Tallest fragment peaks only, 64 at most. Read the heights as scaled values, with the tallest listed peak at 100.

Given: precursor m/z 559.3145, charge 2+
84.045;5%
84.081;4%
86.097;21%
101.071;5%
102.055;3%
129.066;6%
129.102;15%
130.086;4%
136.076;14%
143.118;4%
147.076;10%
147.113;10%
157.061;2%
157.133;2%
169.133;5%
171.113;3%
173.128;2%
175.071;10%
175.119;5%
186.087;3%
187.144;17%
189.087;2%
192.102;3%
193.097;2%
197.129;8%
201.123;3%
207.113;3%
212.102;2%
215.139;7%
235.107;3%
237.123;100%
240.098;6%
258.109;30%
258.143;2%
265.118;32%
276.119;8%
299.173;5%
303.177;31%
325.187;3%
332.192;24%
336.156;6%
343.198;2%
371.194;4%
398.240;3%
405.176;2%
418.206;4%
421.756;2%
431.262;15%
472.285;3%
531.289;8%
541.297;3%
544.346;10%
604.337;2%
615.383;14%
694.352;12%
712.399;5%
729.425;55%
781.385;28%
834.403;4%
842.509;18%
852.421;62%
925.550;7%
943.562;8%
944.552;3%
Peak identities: 147.113 (y1), 332.192 (y3), 431.262 (y4), 544.346 (y5), 615.383 (y6), 729.425 (y7), 842.509 (y8), 421.756 (y8(2+)), 943.562 (y9), 472.285 (y9(2+)), 175.071 (b2), 276.119 (b3), 129.102 (y1-H2O), 130.086 (y1-NH3), 258.143 (y2-NH3), 712.399 (y7-NH3), 925.550 (y9-H2O), 157.061 (b2-H2O), 258.109 (b3-H2O), 371.194 (b4-H2O), 147.076 (a2), 299.173 (internal INA), 398.240 (internal NALV), 84.045 (imm(Q-NH3)), 84.081 (imm(K-NH3)), 86.097 (imm(L/I)), 101.071 (imm(Q))
Potential peptides:
  SSTINALVGQK (prob. 0.99)
Modified residues: none; Formula: C47H84N14O17; Theoretical neutral mass: 1116.6139 Da; Mass error: +0.5 ppm; Explained intensity: 42%; Bond coverage: 8 of 10; Precursor neutral mass: 1116.614 Da

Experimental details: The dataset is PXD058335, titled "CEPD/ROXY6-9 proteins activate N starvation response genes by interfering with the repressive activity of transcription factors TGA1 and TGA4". Source species: Arabidopsis thaliana. Sample details: strain: Col-0; material: root; treatment: biotin 150 µM, 1 h; extract: streptavidin pull-down of biotinylated proteins. The proteins had been digested by trypsin. For these measurements the instrument was Q Exactive HF. These are deconvoluted peaks, so an ion of higher charge, the precursor included, can appear at its 1+ m/z.